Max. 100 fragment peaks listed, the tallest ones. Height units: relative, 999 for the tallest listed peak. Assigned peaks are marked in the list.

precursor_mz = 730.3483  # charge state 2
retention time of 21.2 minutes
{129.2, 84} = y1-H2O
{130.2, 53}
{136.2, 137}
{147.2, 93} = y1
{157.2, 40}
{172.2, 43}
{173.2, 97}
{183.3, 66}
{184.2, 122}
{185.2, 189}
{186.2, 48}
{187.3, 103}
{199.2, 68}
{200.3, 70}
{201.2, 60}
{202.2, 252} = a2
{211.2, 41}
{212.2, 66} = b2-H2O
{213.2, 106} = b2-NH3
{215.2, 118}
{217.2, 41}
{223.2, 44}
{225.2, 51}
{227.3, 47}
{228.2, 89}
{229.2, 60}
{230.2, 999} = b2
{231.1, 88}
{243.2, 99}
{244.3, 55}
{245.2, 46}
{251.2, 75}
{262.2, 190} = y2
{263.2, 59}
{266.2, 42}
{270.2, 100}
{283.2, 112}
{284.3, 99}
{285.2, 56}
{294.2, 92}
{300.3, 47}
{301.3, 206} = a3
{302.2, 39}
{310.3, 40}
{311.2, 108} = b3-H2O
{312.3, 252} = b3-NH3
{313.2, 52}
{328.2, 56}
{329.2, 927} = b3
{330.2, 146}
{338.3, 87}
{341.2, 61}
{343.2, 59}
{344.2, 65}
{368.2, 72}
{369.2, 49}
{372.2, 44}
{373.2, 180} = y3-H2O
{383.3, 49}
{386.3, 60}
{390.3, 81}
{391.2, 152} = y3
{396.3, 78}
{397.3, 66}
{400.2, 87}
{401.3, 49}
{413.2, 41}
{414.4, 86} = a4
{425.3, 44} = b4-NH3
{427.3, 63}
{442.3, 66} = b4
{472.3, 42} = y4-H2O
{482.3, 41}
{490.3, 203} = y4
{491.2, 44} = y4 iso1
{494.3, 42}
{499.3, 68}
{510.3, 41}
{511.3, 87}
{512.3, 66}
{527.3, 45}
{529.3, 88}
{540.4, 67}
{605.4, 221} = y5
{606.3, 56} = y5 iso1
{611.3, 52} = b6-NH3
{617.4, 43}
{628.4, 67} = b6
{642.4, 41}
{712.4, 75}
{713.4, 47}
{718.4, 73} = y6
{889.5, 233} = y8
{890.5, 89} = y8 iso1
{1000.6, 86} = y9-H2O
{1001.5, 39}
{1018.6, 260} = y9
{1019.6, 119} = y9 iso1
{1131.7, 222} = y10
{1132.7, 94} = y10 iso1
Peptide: NDVIEGNIDVEDK, high
Mods: none; Share of listed intensity explained: 55%; Backbone bonds with an ion: 11 of 12; Source protein: Odorant binding protein 14 precursor (Obp14, A0A8U0WQC3); Location: 45-57; Taxon: Apis mellifera; Neutral mass: 1458.682 Da; Termini: one end was not made by the enzyme; Order not fixed by the main ion series: N1-D2

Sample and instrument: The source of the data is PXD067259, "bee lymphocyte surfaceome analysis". This one is from Apis mellifera. Hemolymph hemocytes pelleted, washed with EDTA-DPBS or EDTA-ABC, cell-surface shaving with trypsin 1 h at 37°C, supernatant further digested 16 h, Omix tip cleanup; nano LC (uPAC column) on Orbitrap Exploris 240, 60 min DDA shotgun. The digest was prepared with trypsin. The peptide ions were fragmented by HCD; the mass spectrometer was Orbitrap Exploris 240. Fragments were measured at unit resolution, so match them within 0.5 m/z.